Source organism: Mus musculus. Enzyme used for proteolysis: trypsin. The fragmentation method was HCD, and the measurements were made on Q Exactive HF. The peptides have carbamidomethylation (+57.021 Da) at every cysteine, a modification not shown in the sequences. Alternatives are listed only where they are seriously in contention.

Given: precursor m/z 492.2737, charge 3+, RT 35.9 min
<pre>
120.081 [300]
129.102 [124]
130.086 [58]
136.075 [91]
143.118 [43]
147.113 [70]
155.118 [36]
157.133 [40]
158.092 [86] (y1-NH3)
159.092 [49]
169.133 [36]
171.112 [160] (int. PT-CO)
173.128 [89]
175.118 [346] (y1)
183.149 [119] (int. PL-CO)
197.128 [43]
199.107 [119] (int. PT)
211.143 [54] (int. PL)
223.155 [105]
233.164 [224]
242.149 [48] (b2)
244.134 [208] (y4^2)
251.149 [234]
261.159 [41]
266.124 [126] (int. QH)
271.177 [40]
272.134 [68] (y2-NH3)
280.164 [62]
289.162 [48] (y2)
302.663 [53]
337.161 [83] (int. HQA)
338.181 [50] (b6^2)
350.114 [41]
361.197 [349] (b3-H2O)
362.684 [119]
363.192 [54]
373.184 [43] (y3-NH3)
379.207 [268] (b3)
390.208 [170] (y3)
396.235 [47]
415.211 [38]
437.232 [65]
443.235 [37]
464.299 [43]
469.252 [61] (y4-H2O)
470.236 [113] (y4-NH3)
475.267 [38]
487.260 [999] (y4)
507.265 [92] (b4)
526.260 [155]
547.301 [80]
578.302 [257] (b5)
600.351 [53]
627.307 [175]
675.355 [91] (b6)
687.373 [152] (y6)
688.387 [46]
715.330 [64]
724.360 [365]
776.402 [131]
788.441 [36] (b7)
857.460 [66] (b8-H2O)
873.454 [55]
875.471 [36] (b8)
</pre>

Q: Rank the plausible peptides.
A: LQHQAPLSIPTNR 99%

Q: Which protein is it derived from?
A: Mitogen-activated protein kinase kinase kinase kinase 2 (Map4k2, Q61161), residues 565 to 577.

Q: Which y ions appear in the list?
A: y1, y2, y3, y4 and y6.

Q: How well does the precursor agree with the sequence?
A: Theoretical m/z 492.2757; mass error -4.0 ppm.

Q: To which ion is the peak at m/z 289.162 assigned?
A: The signal at m/z 289.162 corresponds to y2, namely the last 2 residues (NR), charge 1+.